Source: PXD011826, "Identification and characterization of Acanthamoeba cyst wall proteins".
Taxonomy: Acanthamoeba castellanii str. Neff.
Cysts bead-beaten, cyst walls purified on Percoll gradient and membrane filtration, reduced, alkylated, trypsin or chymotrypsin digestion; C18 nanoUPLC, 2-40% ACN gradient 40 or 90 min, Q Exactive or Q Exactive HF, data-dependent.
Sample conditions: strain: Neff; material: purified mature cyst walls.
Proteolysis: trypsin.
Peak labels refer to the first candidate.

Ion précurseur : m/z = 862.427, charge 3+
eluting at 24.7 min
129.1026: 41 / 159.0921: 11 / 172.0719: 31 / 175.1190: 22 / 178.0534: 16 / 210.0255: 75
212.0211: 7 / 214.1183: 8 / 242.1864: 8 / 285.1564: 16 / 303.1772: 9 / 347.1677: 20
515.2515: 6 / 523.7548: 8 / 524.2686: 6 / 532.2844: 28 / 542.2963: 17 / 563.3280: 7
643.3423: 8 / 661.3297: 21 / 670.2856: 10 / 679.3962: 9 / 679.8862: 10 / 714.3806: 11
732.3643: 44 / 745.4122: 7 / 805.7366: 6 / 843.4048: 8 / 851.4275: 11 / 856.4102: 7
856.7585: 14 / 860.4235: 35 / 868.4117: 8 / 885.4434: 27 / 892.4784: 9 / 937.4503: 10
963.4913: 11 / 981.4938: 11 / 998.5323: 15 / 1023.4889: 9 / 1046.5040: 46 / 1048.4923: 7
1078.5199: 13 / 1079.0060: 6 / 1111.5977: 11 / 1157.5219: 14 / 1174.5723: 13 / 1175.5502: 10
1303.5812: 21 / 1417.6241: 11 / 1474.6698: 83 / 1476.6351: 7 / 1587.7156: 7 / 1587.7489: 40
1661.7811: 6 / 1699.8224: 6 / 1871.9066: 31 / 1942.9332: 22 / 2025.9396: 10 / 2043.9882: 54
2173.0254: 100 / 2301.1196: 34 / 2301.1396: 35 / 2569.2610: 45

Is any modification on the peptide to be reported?
No, none.

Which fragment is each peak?
y1 175.1190, y3 347.1677, y5 532.2844, y6 661.3297, y7 732.3643, y8 860.4235, y9 1046.5040, y9^2 523.7548, y10 1174.5723, y13 1474.6698, y14 1587.7489, y17 1871.9066, y18 1942.9332, y19 2043.9882, y20 2173.0254, y21 2301.1196, b2 172.0719, b3 285.1564, b5 542.2963, b6 643.3423, b7 714.3806, b9 885.4434, b10 998.5323, y5-NH3 515.2515, y8-NH3 843.4048, b9-NH3 868.4117, b10-NH3 981.4938, prec-NH3^3 856.7585, internal IK 242.1864, imm(W) 159.0921

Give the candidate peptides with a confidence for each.
GNIKETAGNLLGNEQWQAEGKGDR (confident)

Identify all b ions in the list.
b2, b3, b5, b6, b7, b9 and b10.

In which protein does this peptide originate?
CsbD family protein (ACA1_330530, L8GIA3), residues 66 to 89.

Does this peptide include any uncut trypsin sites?
The number of missed sites is 2: after K4 and K21.

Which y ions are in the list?
y1, y3, y5, y6, y7, y8, y9, y10, y13, y14, y17, y18, y19, y20 and y21.